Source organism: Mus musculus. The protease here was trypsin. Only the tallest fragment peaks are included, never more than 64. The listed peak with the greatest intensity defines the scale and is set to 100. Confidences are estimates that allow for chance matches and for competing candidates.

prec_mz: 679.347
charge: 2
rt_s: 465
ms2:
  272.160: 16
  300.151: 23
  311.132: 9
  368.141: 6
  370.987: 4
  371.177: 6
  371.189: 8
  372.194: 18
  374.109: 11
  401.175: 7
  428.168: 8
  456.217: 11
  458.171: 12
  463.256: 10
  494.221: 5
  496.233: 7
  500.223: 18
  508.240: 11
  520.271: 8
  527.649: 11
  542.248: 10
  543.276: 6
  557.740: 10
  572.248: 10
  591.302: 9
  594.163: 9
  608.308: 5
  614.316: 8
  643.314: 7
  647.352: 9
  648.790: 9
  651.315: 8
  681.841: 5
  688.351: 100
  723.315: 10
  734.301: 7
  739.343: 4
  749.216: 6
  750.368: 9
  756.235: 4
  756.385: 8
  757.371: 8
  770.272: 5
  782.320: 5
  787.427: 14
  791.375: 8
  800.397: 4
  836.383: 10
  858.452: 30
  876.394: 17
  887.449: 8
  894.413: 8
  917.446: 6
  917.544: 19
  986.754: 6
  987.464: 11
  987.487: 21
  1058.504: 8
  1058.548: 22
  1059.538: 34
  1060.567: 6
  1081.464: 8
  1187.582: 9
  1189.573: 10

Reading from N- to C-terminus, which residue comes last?
Lysine, i.e. K.

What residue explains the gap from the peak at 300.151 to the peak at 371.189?
Peak-to-peak difference 71.038; matches alanine (A), residue mass 71.037.

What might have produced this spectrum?
(cam)-LEAEAVPEVSEK (confidence 0.85)

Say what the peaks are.
688.35 = y6 | 858.45 = y8 | 300.15 = b2 | 1058.55 = y10 | 987.49 = y9 | 272.16 = a2 | 787.43 = y7 | 542.25 = int PEVSE | 591.30 = y5 | 1187.58 = y11 | 371.19 = b3

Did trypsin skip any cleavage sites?
Zero missed sites.